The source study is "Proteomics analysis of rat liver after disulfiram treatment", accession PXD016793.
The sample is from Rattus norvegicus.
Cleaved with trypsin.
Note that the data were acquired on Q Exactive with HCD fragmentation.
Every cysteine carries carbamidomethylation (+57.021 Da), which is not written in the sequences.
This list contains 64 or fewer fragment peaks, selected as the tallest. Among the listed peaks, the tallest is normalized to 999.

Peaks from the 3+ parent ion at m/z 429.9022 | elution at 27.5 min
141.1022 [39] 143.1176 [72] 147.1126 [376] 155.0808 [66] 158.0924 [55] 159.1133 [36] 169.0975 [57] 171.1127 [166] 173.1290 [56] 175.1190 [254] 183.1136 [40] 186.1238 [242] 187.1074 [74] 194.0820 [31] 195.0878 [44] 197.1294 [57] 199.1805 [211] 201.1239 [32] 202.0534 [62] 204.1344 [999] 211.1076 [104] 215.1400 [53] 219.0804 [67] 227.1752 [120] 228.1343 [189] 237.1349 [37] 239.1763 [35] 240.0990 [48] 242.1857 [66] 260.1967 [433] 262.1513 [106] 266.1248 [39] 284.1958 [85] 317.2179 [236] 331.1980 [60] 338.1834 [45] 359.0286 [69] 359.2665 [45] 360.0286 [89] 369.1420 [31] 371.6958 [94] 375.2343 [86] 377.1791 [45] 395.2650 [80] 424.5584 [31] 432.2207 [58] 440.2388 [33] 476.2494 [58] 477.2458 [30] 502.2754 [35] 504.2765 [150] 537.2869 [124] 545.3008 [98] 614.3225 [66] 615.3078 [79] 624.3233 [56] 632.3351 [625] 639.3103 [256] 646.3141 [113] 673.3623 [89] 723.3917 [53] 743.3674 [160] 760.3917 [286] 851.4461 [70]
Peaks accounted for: y1 at 175.1190, y3 at 440.2388, y4 at 537.2869, y5 at 624.3233, y6 at 723.3917, y7 at 851.4461, b2 at 201.1239, y1-NH3 at 158.0924, b2-H2O at 183.1136, a2 at 173.1290
Suggested sequence: VTVHQVSPQHR (high, 90%)
Formula: C55H90N20O16; Monoisotopic mass: 1286.6844 Da; Intensity explained: 10%; Cleavages seen: 7 of 10; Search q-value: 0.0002; From protein: Regulator of microtubule dynamics protein 2 (Rmdn2, Q498D5); Residues: 115-125; Precursor neutral mass: 1286.685 Da